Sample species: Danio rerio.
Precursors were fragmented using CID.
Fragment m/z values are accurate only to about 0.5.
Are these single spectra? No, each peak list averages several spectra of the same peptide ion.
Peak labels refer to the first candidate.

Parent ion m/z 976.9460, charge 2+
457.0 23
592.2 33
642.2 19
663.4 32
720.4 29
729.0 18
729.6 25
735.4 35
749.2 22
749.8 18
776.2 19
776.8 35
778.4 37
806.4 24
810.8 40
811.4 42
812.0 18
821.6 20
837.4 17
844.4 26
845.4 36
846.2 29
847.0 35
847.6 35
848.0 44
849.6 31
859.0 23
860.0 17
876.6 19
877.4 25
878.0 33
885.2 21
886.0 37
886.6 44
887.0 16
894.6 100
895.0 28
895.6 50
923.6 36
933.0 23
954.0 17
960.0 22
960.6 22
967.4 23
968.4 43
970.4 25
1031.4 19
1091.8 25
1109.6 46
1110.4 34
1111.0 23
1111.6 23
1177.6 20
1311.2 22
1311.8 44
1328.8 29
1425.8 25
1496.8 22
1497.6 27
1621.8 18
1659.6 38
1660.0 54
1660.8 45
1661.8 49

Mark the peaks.
642.2: y5, 844.4: y7, 1177.6: y10, 1621.8: y14, 811.4: y14 2+, 847.0: y15 2+, 663.4: b6, 923.6: b8, 1109.6: b10, 1311.8: b12, 1425.8: b13, 1496.8: b14, 749.2: b14 2+, 1660.0: b15, 894.6: b16 2+, 1091.8: b10-H2O, 968.4: p-H2O 2+, 1110.4: b10 isotope, 1660.8: b15 isotope

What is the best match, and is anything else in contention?
1) MEAPPHIFSVSDNAYQF	99%

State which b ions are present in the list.
b6, b8, b10, b12, b13, b14, b15 and b16.

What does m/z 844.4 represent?
The peak at m/z 844.4 is y7: the last 7 residues (SDNAYQF), charge 1+.